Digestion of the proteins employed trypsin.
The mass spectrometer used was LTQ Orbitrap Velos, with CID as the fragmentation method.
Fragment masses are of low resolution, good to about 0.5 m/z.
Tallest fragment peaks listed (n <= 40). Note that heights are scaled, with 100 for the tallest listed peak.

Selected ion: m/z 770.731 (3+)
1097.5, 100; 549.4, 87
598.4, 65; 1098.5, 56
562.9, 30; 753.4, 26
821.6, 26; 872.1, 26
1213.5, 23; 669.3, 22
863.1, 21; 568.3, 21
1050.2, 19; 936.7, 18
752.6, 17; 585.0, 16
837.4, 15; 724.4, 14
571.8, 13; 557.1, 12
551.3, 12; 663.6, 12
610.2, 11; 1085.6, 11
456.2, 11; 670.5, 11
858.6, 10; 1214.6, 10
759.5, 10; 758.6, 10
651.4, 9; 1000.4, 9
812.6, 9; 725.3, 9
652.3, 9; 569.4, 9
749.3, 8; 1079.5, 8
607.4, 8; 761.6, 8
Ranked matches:
* VAVANITPGSMTAPYLNTQSFK	0.90
Modified residues: none | Bonds covered: 8 of 21 | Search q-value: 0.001 | Observed mass: 2309.171 Da
Ion assignments: {"y9²⁺": 549.4, "b6-NH3": 551.3, "b12-H2O²⁺": 562.9, "b6": 568.3, "b6+i": 569.4, "b12²⁺": 571.8, "y10²⁺": 585.0, "b13-H2O²⁺": 598.4, "b13²⁺": 607.4, "y5": 610.2, "b7-H2O": 651.4, "b7": 669.3, "y6": 724.4, "y6+i": 725.3, "y15²⁺": 821.6, "y7": 837.4, "y16²⁺": 872.1, "y8": 1000.4, "y9-H2O": 1079.5, "y9": 1097.5, "y9+i": 1098.5, "b13": 1213.5, "b13+i": 1214.6}